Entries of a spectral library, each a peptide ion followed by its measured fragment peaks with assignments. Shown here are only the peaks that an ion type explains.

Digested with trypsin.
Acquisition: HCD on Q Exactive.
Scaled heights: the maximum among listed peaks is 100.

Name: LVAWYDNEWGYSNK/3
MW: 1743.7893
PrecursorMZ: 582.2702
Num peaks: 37
129.10 29 y_1-H2O
130.09 4 y_1-NH3
136.08 34 immonium Y
147.11 11 y_1
159.09 100 immonium W
185.16 85 a_2
193.10 11 internal-GY-CO
202.08 3 internal-SN
213.16 51 b_2
221.09 9 internal-GY
230.08 3 internal-DN
230.13 22 internal-AW-CO
244.09 7 internal-NE
244.13 9 y_2-NH3
258.12 35 internal-AW
261.16 20 y_2
279.10 6 internal-YD
284.20 16 b_3
308.12 3 internal-GYS
322.15 3 internal-WY-CO
331.16 8 y_3-NH3
348.19 34 y_3
350.15 5 internal-WY
357.19 2 internal-VAW
359.12 3 internal-DNE
369.16 4 y_6-NH3^2
393.14 3 internal-YDN
421.19 2 internal-AWY
442.28 6 a_4
465.18 3 internal-WYD
470.28 3 b_4
511.25 13 y_4
522.18 6 internal-YDNE
551.24 2 y_5-NH3
568.27 65 y_5
754.35 21 y_6
997.43 2 y_8
Estimated confidence: 0.99